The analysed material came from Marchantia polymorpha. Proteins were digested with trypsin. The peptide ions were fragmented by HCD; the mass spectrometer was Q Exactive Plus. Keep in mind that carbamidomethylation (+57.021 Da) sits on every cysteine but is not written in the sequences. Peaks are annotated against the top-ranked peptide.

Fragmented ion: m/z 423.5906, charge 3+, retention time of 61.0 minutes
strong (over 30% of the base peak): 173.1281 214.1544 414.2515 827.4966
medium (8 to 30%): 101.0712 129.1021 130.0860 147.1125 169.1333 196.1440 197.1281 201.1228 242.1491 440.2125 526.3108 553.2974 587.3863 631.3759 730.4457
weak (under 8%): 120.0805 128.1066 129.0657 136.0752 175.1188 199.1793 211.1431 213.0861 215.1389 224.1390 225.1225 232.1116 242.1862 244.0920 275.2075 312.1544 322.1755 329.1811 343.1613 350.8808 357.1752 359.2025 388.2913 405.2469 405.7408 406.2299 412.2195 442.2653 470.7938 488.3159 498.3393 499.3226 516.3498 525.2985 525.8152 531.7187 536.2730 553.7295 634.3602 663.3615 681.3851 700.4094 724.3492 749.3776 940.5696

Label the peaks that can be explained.
* 147.1125 = y1 +K
* 275.2075 = y2 +K
* 388.2913 = y3 +I
* 516.3498 = y4 +Q
* 631.3759 = y5 +D
* 730.4457 = y6 +V
* 827.4966 = y7 +P
* 414.2515 = y7^2
* 470.7938 = y8^2 +L
* 201.1228 = b2 +SL
* 329.1811 = b3 +Q
* 442.2653 = b4 +L
* 129.1021 = y1-18
* 130.0860 = y1-17
* 498.3393 = y4-18
* 499.3226 = y4-17
* 405.2469 = y7-18^2
* 405.7408 = y7-17^2
* 525.8152 = y9-18^2
* 526.3108 = y9-17^2
* 312.1544 = b3-17
* 173.1281 = a2
* 169.1333 = PV-28 internal
* 197.1281 = PV internal
* 211.1431 = LP internal
* 214.1544 = LQ-28 internal
* 242.1491 = LQ internal
* 242.1862 = IK internal
* 244.0920 = DQ internal
* 343.1613 = VDQ internal
* 357.1752 = DQI internal
* 440.2125 = PVDQ internal
* 553.2974 = PVDQI internal
* 101.0712 = immonium Q

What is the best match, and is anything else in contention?
SLQLPVDQIKK (near certain)

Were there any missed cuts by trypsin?
1 altogether: after K10.

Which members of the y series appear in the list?
y1, y2, y3, y4, y5, y6, y7 and y8.

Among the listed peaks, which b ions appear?
b2, b3 and b4.